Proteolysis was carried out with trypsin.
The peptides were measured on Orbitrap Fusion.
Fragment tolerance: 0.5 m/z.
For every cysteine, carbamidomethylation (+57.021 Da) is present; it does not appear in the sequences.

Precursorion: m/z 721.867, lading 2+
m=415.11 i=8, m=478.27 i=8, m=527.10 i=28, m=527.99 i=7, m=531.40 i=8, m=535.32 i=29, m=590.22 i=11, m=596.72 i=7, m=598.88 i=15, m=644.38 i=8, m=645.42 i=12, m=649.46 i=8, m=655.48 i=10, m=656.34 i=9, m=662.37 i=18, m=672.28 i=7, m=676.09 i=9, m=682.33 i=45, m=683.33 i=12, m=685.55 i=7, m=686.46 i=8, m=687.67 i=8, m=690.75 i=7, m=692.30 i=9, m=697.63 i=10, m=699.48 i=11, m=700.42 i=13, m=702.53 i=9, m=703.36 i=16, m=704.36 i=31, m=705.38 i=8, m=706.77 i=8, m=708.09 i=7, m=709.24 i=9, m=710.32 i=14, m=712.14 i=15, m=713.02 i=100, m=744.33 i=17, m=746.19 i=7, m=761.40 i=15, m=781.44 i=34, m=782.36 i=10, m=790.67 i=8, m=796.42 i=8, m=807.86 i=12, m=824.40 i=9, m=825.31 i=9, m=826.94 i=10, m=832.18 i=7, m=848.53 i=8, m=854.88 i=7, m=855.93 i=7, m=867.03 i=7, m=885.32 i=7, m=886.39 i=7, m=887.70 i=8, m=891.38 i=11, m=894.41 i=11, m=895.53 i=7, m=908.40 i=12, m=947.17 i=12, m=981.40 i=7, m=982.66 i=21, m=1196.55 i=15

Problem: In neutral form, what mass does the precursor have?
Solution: Using (m/z − 1.00728) × 2, the mass is 1441.719 Da.

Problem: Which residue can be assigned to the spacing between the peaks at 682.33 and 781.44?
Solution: The match is valine (V): gap 99.11, residue mass 99.07.

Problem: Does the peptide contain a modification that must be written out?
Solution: No.

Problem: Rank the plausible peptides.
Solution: VFTNSLVFGTSDR
Confidence in the match: confident

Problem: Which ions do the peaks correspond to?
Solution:
478.27 y4
535.32 y5
682.33 y6
781.44 y7
894.41 y8
981.40 y9
1196.55 y11
598.88 y11^2
672.28 y12^2
662.37 b6
761.40 b7
908.40 b8
644.38 b6-H2O
744.33 b7-NH3
891.38 b8-NH3
713.02 p-H2O^2
683.33 y6 13C
782.36 y7 13C
895.53 y8 13C

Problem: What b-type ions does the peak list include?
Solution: b6, b7 and b8.

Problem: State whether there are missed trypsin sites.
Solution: The peptide contains none.

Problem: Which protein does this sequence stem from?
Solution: Somatotropin (GH1, P01245), residues 121 to 133 (not unique: other genes encoding it, 5).